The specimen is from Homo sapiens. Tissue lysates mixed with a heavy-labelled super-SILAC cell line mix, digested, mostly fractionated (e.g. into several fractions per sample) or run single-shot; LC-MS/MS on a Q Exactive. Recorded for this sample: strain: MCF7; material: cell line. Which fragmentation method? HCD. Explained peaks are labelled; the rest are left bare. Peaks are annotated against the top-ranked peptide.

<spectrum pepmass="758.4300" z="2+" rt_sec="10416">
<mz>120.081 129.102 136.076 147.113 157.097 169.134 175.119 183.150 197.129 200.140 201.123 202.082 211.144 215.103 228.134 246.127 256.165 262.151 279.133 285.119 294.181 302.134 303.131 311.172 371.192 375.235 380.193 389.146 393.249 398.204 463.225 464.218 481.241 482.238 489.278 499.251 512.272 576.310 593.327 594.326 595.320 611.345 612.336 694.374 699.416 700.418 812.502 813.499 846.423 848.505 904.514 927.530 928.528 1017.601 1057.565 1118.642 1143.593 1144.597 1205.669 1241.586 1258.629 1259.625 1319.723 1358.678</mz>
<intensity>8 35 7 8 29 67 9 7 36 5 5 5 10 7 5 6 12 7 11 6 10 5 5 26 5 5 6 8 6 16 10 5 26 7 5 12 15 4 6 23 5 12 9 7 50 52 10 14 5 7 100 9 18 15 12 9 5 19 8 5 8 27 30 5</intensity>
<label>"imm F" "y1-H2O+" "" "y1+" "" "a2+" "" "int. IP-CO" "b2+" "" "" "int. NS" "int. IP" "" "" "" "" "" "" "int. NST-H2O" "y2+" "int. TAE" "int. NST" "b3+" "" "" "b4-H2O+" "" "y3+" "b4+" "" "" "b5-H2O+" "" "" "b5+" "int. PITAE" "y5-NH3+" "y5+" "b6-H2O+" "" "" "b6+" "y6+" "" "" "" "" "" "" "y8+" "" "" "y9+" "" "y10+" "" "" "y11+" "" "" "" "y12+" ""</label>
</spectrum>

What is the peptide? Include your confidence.
PVNSTIPITAEVFK
Reliability: fairly confident
Alternative assignments: none

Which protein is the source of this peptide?
Malate dehydrogenase, mitochondrial (MDH2, P40926), residues 143 to 156.

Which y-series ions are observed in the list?
y1, y2, y3, y5, y6, y8, y9, y10, y11 and y12.